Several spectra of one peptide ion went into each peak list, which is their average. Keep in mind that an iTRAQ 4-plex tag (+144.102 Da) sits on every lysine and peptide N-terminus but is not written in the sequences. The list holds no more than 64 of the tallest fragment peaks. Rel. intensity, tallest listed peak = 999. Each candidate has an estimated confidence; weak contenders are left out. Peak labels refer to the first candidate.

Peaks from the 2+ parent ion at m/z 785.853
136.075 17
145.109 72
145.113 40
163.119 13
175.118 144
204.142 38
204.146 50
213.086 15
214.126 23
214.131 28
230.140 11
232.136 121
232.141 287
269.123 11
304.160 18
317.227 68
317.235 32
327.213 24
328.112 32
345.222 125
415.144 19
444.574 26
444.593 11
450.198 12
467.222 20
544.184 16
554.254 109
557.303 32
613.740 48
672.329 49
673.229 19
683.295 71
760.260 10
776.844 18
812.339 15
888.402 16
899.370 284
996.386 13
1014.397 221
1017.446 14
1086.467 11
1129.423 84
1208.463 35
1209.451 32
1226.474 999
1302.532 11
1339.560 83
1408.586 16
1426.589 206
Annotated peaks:
* 136.075 = imm Y
* 145.109 = cleaved tag
* 175.118 = y1
* 204.146 = a1
* 213.086 = int PD
* 232.141 = b1
* 304.160 = y2
* 317.227 = a2
* 327.213 = b2-H2O
* 328.112 = int PDD
* 345.222 = b2
* 415.144 = int PDDS
* 467.222 = y3
* 544.184 = int PDDSE
* 554.254 = y4
* 557.303 = b4
* 613.740 = y10(2+)
* 672.329 = b5
* 673.229 = int PDDSEE
* 683.295 = y5
* 776.844 = precursor-H2O(2+)
* 812.339 = y6
* 888.402 = b7
* 899.370 = y7
* 996.386 = y8-H2O
* 1014.397 = y8
* 1017.446 = b8
* 1086.467 = b9-H2O
* 1129.423 = y9
* 1208.463 = y10-H2O
* 1209.451 = y10-NH3
* 1226.474 = y10
* 1339.560 = y11
Suggested sequence: SIPDDSEESYER
ID confidence: high, 99%
Alternative assignments: none
Chemical formula: C62[13C]3H99N16[15N]O28; Theoretical neutral mass: 1569.6916 Da; Explained intensity: 83%; Bonds covered: 11 of 11; Order not shown by the fragments: none

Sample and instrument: Source species: Plasmodium falciparum. Peptide fragmentation: HCD.